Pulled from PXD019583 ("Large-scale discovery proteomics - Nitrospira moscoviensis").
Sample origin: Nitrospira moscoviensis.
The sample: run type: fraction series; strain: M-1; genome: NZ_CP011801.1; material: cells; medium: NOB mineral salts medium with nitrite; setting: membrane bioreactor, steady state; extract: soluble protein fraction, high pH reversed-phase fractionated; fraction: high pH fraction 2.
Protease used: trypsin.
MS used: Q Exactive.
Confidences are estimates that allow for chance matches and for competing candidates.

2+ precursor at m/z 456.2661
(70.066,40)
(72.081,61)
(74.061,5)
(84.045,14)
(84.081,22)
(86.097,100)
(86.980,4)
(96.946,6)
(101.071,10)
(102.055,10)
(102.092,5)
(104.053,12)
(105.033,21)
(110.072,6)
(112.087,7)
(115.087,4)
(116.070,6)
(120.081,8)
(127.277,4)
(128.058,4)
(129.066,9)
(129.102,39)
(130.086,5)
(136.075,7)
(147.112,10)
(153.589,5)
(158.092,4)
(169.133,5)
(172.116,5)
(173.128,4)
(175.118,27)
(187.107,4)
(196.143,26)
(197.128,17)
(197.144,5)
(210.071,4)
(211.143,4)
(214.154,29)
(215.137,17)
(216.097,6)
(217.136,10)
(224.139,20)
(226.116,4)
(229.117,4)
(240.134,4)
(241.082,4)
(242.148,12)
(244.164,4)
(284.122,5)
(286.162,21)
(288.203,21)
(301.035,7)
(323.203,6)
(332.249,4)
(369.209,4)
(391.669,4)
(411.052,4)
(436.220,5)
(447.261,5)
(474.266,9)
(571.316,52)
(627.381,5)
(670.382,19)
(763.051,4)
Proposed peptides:
- QIVPGEIR (98%)
PTMs: none
Precursor error: -6.5 ppm
Explained intensity: 61%
Cleavages seen: 5 of 7
Neutral mass: 910.518 Da
Order not shown by the fragments: Q1-I2, G5-E6
Peak labels: immonium P at 70.066 | immonium V at 72.081 | immonium E-H2O at 84.045 | immonium L/I at 86.097 | a1 at 101.071 | immonium E at 102.055 | immonium R-NH3 at 112.087 | y1-NH3 at 158.092 | internal VP-CO at 169.133 | y1 at 175.118 | internal VP at 197.128 | a2 at 214.154 | b2-H2O at 224.139 | b2 at 242.148 | internal PGE at 284.122 | y5^2 at 286.162 | y2 at 288.203 | b3-H2O at 323.203 | p-H2O^2 at 447.261 | y4 at 474.266 | y5 at 571.316 | y6 at 670.382